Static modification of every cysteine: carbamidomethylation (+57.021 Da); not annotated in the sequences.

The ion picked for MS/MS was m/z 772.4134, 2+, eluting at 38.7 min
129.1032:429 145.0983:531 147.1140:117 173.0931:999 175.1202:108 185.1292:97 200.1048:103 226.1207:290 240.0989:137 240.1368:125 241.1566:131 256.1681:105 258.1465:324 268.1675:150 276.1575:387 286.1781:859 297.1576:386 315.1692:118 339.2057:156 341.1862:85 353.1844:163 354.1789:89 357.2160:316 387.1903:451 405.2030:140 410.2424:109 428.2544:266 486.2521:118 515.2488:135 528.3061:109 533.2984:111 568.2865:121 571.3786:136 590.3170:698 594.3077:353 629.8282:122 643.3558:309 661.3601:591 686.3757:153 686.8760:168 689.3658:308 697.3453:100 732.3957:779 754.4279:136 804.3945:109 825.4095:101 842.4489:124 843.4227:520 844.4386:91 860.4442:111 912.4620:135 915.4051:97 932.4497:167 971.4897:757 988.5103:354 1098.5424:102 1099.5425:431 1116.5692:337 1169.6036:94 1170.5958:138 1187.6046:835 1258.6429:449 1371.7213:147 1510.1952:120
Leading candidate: TALAAQQQAAGKEEK (0.99)
Elemental formula: C64H110N20O24
Theoretical neutral mass: 1542.8002 Da
Error: +7.8 ppm
Bonds covered: 13 of 14
Source protein: Synapse-associated protein 1 (SYAP1, Q96A49)
Residues: 216-230
Species: Homo sapiens
Residues whose order the peaks leave open: T1-A2
Fragment assignments:
| m/z | ion |
|---|---|
| 129.1032 | y(1)-H2O |
| 145.0983 | a(2) |
| 147.1140 | y(1) |
| 173.0931 | b(2) |
| 185.1292 | AL internal |
| 200.1048 | AQ internal |
| 256.1681 | ALA internal |
| 258.1465 | y(2)-H2O |
| 268.1675 | b(3)-H2O |
| 276.1575 | y(2) |
| 286.1781 | b(3) |
| 297.1576 | GKE-H2O internal |
| 315.1692 | GKE internal |
| 339.2057 | b(4)-H2O |
| 357.2160 | b(4) |
| 387.1903 | y(3)-H2O |
| 405.2030 | y(3) |
| 410.2424 | b(5)-H2O |
| 428.2544 | b(5) |
| 486.2521 | y(9)-NH3++ |
| 533.2984 | y(4) |
| 590.3170 | y(5) |
| 594.3077 | y(11)++ |
| 629.8282 | y(12)++ |
| 643.3558 | y(6)-H2O |
| 661.3601 | y(6) |
| 686.3757 | y(13)++ |
| 686.8760 | y(13)++ isotope |
| 732.3957 | y(7) |
| 842.4489 | y(8)-H2O |
| 843.4227 | y(8)-NH3 |
| 860.4442 | y(8) |
| 971.4897 | y(9)-NH3 |
| 988.5103 | y(9) |
| 1098.5424 | y(10)-H2O |
| 1099.5425 | y(10)-NH3 |
| 1116.5692 | y(10) |
| 1169.6036 | y(11)-H2O |
| 1170.5958 | y(11)-NH3 |
| 1187.6046 | y(11) |
| 1258.6429 | y(12) |
| 1371.7213 | y(13) |

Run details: Taxonomy: Homo sapiens. Fragmentation = HCD.